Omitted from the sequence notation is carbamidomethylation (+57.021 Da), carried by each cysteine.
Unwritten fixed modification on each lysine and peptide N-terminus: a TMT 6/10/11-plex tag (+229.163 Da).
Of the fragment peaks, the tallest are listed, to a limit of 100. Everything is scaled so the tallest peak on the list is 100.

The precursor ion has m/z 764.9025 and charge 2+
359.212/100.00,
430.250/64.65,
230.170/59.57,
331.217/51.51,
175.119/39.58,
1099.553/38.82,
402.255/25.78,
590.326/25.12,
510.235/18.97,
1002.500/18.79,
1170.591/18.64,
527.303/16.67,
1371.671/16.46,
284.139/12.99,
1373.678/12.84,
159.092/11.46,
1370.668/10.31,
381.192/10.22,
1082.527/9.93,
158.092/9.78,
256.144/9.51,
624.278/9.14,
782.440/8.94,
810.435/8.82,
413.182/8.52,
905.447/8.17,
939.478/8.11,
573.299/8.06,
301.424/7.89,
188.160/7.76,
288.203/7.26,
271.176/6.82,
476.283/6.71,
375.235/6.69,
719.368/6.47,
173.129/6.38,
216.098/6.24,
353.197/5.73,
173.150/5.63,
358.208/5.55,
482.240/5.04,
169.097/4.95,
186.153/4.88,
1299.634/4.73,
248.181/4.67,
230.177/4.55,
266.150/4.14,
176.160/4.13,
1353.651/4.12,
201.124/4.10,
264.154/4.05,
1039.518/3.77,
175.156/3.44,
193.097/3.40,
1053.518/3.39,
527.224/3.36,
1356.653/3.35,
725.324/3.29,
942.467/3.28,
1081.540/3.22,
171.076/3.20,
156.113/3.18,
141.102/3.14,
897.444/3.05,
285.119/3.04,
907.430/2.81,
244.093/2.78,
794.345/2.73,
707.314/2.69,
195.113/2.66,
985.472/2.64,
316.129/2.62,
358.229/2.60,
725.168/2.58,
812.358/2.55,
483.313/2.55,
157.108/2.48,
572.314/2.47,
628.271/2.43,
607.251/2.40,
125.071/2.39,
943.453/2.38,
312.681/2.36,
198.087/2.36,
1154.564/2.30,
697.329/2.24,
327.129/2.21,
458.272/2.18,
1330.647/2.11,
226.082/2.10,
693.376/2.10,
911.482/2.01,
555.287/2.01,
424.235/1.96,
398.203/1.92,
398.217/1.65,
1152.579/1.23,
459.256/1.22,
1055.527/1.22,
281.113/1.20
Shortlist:
#1 EAPPWENTSLR (confidence 99%)
Mods: only the fixed ones
Molecular formula: C65[13C]4H106N17[15N]O21
Theoretical neutral mass: 1527.7884 Da
Share of listed intensity explained: 80%
Bonds covered: 10 of 10
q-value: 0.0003
Protein match: Cyclin-G-associated kinase (Gak, Q99KY4)
Neutral mass: 1527.790 Da
Residues the ladder does not order: none
Peak labels: 359.21 -> b1 | 430.25 -> b2 | 230.17 -> tag ion | 331.22 -> a1 | 175.12 -> y1 | 1099.55 -> y9 | 402.26 -> a2 | 590.33 -> y5 | 510.24 -> int. PPWE | 1002.50 -> y8 | 1170.59 -> y10 | 527.30 -> b3 | 284.14 -> int. PW | 159.09 -> imm(W) | 381.19 -> int. PPW | 1082.53 -> y9-17 | 158.09 -> y1-17 | 256.14 -> int. PW-28 | 624.28 -> int. PPWEN | 782.44 -> a5 | 810.44 -> b5 | 413.18 -> int. PWE | 905.45 -> y7 | 939.48 -> b6 | 573.30 -> y5-17 | 288.20 -> y2 | 271.18 -> y2-17 | 476.28 -> y4 | 375.24 -> y3 | 719.37 -> y6 | 173.13 -> int. SL-28 | 216.10 -> int. NT | 358.21 -> y3-17 | 169.10 -> int. AP | 266.15 -> int. APP | 201.12 -> int. SL | 1053.52 -> b7 | 527.22 -> int. PWEN | 725.32 -> int. PPWENT | 1081.54 -> y9-18 | 141.10 -> int. AP-28 | 244.09 -> int. EN | 195.11 -> int. PP | 985.47 -> y8-17 | 316.13 -> int. WE | 157.11 -> y1-18 | 572.31 -> y5-18 | 628.27 -> int. PWENT | 198.09 -> int. NT-18 | 1154.56 -> b8 | 458.27 -> y4-18 | 226.08 -> int. EN-18 | 911.48 -> a6 | 1152.58 -> y10-18 | 459.26 -> y4-17

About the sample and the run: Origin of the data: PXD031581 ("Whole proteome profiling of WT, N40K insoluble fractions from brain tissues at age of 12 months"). Sampled organism(s): Mus musculus. Recorded for this sample: run type: fraction series; material: hippocampus; time: 12 months of age; extract: RIPA-insoluble fraction (8 M urea, 2% SDS); tmt mix: wild type and N40K transgenic; fraction: 32. The digestion used trypsin. Instrument: Q Exactive HF; fragmentation: HCD.